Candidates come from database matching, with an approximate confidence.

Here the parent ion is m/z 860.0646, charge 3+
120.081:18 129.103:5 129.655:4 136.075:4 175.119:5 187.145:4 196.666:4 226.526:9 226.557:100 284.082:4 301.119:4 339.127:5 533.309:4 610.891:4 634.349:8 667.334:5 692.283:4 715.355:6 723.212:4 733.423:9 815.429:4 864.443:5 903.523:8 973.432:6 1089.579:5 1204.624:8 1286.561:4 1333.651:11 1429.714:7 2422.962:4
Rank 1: QGDMGDTFFFVEDGEAVVTKTER (prob. 90%)
Theoretical neutral mass: 2577.1693 Da
Intensity explained: 33%
Neutral mass: 2577.172 Da
Ion assignments:
120.081 18 immonium F
129.103 5 none
129.655 4 none
136.075 4 none
175.119 5 y1+
187.145 4 none
196.666 4 none
226.526 9 none
226.557 100 none
284.082 4 b3-NH3+
301.119 4 b3+
339.127 5 none
533.309 4 y4+
610.891 4 none
634.349 8 y5+
667.334 5 y12++
692.283 4 none
715.355 6 none
723.212 4 none
733.423 9 y6+
815.429 4 none
864.443 5 none
903.523 8 y8+
973.432 6 none
1089.579 5 y10+
1204.624 8 y11+
1286.561 4 none
1333.651 11 y12+
1429.714 7 none
2422.962 4 none

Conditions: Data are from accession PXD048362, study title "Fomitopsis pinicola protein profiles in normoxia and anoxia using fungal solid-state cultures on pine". Sample: Fomitopsis pinicola. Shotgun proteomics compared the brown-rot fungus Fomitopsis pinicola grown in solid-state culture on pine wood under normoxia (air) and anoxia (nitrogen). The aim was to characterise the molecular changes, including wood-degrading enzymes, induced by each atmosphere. Digestion: trypsin. Recorded on Orbitrap Exploris 480.